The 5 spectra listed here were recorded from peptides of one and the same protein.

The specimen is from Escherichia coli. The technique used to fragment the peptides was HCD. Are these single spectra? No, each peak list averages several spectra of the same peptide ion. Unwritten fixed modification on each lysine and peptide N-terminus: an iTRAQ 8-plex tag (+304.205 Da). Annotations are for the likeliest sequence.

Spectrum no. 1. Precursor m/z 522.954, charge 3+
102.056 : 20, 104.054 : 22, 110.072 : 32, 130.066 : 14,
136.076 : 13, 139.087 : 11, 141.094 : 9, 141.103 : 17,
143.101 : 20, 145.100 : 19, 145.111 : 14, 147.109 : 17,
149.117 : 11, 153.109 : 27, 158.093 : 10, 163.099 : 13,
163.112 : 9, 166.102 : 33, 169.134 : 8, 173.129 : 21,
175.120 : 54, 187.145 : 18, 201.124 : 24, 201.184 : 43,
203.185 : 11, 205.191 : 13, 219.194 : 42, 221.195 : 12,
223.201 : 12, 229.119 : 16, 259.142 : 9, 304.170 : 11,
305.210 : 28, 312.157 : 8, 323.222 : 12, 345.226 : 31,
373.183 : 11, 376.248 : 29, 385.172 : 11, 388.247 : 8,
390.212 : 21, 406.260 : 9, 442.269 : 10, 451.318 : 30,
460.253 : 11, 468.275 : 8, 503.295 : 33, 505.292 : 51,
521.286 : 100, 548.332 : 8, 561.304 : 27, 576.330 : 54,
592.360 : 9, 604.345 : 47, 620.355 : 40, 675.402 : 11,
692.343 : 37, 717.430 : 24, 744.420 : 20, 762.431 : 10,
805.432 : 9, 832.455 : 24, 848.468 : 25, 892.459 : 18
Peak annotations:
| m/z | ion |
|---|---|
| 175.120 | y1 |
| 345.226 | y3 |
| 460.253 | y4 |
| 561.304 | y5 |
| 692.343 | y6 |
| 805.432 | y7 |
| 892.459 | y8 |
| 376.248 | b1 |
| 505.292 | b2 |
| 576.330 | b3 |
| 675.402 | b4 |
| 762.431 | b5 |
| 158.093 | y1-17 |
| 744.420 | b5-18 |
| 548.332 | a3 |
| 102.056 | imm. E |
| 104.054 | imm. M |
| 305.210 | whole tag |
Best candidate: AEAVSIMTDAVR
Confidence in the match: 0.99

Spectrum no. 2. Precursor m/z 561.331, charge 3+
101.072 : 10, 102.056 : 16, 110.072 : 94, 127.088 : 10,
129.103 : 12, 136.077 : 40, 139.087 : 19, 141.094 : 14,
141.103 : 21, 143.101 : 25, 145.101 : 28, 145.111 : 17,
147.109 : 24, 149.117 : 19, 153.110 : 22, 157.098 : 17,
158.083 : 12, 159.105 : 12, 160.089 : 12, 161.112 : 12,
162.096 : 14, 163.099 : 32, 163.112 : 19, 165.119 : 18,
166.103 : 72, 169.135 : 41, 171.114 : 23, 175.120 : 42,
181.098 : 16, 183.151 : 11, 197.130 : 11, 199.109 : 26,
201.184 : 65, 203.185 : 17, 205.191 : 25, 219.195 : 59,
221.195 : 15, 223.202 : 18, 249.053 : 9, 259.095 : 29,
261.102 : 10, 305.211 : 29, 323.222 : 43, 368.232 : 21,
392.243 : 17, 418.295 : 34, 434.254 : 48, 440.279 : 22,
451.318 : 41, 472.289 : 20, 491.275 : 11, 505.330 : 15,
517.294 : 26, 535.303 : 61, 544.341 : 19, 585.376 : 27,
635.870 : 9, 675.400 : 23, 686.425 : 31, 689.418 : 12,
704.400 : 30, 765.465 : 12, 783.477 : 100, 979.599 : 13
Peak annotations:
| m/z | ion |
|---|---|
| 175.120 | y1 |
| 472.289 | y4 |
| 585.376 | y5 |
| 686.425 | y6 |
| 783.477 | y7 |
| 392.243 | y7^2+ |
| 979.599 | y9 |
| 434.254 | b1 |
| 535.303 | b2 |
| 368.232 | y3-17 |
| 765.465 | y7-18 |
| 517.294 | b2-18 |
| 102.056 | imm. E |
| 305.211 | whole tag |
Best candidate: ETPAPVPTLSPLR
Confidence in the match: 0.99

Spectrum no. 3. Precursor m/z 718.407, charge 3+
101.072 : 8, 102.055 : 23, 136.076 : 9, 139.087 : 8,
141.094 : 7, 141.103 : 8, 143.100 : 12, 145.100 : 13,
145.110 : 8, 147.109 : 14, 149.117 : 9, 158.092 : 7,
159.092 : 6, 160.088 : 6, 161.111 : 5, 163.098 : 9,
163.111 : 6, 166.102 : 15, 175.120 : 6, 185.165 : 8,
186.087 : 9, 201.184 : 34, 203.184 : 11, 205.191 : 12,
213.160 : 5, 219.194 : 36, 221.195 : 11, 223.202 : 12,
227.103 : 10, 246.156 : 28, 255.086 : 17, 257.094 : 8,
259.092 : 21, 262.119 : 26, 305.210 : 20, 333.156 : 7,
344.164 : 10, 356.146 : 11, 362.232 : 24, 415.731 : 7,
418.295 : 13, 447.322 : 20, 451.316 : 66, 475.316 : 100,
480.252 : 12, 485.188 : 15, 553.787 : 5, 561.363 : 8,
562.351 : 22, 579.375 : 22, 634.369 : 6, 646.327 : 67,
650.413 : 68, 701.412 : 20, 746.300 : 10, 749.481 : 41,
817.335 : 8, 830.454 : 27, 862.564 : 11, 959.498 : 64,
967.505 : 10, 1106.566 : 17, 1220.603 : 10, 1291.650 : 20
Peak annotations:
| m/z | ion |
|---|---|
| 451.316 | y1 |
| 579.375 | y2 |
| 650.413 | y3 |
| 749.481 | y4 |
| 862.564 | y5 |
| 362.232 | b1 |
| 475.316 | b2 |
| 701.412 | b4 |
| 830.454 | b5 |
| 959.498 | b6 |
| 1106.566 | b7 |
| 1220.603 | b8 |
| 1291.650 | b9 |
| 561.363 | y2-18 |
| 562.351 | y2-17 |
| 447.322 | a2 |
| 158.092 | int NA-28 |
| 185.165 | int LV-28 |
| 186.087 | int NA |
| 213.160 | int LV |
| 227.103 | int PE |
| 259.092 | int EE |
| 262.119 | int FN |
| 333.156 | int FNA |
| 356.146 | int PEE |
| 485.188 | int PEEE |
| 746.300 | int PEEEFN |
| 101.072 | imm. Q |
| 102.055 | imm. E |
| 305.210 | whole tag |
Best candidate: GLPEEEFNALVAQK
Confidence in the match: 0.99

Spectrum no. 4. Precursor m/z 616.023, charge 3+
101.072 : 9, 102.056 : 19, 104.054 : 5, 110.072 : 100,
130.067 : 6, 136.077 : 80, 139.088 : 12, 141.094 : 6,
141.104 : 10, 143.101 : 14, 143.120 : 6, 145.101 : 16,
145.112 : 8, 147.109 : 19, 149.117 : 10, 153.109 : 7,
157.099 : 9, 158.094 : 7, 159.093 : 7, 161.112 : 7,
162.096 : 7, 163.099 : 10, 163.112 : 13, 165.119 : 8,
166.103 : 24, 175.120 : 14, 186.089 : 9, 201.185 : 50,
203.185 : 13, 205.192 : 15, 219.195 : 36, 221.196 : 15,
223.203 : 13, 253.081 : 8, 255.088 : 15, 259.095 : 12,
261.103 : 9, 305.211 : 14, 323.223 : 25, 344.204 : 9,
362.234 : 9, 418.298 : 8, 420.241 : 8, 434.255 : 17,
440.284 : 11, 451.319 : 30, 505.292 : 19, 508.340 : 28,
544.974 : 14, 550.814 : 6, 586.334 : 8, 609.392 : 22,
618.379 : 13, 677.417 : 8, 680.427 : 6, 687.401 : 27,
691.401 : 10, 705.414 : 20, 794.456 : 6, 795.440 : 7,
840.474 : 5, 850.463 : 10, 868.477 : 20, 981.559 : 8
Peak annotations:
| m/z | ion |
|---|---|
| 451.319 | y1 |
| 508.340 | y2 |
| 609.392 | y3 |
| 680.427 | y4 |
| 794.456 | y5 |
| 434.255 | b1 |
| 505.292 | b2 |
| 618.379 | b3 |
| 705.414 | b4 |
| 868.477 | b5 |
| 981.559 | b6 |
| 687.401 | b4-18 |
| 850.463 | b5-18 |
| 677.417 | a4 |
| 840.474 | a5 |
| 102.056 | imm. E |
| 136.077 | imm. Y |
| 305.211 | whole tag |
Best candidate: EALSYLANATGK
Confidence in the match: 0.99

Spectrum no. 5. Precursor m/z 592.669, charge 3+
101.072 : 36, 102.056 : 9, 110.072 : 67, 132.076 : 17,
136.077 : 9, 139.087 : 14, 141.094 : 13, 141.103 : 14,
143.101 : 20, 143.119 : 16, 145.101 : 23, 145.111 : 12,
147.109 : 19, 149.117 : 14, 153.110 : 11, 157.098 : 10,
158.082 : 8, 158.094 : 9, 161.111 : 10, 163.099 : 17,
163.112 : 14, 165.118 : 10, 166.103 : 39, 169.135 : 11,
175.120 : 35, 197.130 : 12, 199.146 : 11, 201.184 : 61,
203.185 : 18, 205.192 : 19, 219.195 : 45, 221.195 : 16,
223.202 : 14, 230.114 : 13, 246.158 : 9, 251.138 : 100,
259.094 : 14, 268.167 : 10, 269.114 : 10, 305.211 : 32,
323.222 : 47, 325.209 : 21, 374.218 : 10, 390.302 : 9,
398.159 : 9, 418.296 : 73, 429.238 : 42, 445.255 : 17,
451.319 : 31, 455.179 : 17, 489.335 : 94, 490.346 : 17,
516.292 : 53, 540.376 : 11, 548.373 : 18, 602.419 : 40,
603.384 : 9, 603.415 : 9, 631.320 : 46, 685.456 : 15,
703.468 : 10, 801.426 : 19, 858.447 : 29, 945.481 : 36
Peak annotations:
| m/z | ion |
|---|---|
| 175.120 | y1 |
| 246.158 | y2 |
| 374.218 | y3 |
| 445.255 | y4 |
| 516.292 | y5 |
| 631.320 | y6 |
| 801.426 | y8 |
| 858.447 | y9 |
| 945.481 | y10 |
| 418.296 | b1 |
| 489.335 | b2 |
| 602.419 | b3 |
| 703.468 | b4 |
| 158.094 | y1-17 |
| 685.456 | b4-18 |
| 390.302 | a1 |
| 101.072 | imm. Q |
| 305.211 | whole tag |
| 490.346 | b2 isotope |
| 603.415 | b3 isotope |
Best candidate: IALTQSGGLDAAQAR
Confidence in the match: 0.99

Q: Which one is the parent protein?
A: Protein YhjJ (yhjJ, P37648).

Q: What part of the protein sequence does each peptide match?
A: IALTQSGGLDAAQAR (84-98), EALSYLANATGK (137-148), ETPAPVPTLSPLR (247-259), AEAVSIMTDAVR (260-271), GLPEEEFNALVAQK (365-378).

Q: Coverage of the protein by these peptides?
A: The protein has 498 residues and they cover 66 of them (13%).